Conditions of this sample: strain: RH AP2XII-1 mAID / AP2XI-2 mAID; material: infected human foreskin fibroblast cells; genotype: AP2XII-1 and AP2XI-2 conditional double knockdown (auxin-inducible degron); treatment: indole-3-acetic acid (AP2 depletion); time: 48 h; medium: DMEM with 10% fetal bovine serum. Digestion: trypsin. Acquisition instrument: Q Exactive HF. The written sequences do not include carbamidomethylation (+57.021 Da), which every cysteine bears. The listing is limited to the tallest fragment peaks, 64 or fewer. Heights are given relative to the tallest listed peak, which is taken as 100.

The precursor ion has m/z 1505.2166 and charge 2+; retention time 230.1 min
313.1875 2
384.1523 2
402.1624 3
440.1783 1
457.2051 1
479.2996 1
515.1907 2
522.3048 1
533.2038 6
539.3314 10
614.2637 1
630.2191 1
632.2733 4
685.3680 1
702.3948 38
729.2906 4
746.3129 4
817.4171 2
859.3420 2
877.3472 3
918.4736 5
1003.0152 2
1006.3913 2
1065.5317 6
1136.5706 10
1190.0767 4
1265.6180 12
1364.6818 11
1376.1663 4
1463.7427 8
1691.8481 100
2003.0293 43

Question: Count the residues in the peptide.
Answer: The peptide has 28 residues.

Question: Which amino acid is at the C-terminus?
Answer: Arginine, i.e. R.

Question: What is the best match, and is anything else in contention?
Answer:
- SGDAAMVNMEPSKPMVVEAFTDYPPLGR	confident

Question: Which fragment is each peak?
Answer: int. PSK at 313.19 | b5-H2O at 384.15 | b5 at 402.16 | b6-H2O at 515.19 | y5-NH3 at 522.30 | b6 at 533.20 | y5 at 539.33 | b7-H2O at 614.26 | b7 at 632.27 | y6-NH3 at 685.37 | y6 at 702.39 | b8-NH3 at 729.29 | b8 at 746.31 | y7 at 817.42 | b9-H2O at 859.34 | b9 at 877.35 | y8 at 918.47 | b10 at 1006.39 | y9 at 1065.53 | y10 at 1136.57 | y11 at 1265.62 | y12 at 1364.68 | y13 at 1463.74 | y15 at 1691.85

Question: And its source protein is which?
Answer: Elongation factor 1-alpha (BN1205_013060, A0A0F7US18, Toxoplasma gondii), residues 382 to 409.

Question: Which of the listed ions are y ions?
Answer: y5, y6, y7, y8, y9, y10, y11, y12, y13 and y15.

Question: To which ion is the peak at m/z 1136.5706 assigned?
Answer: m/z: 1136.5706 | Ion: y10 | Description: the last 10 residues (AFTDYPPLGR), charge 1+

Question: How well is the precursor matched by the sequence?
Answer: theoretical_mz=1505.2114; error=+3.5 ppm.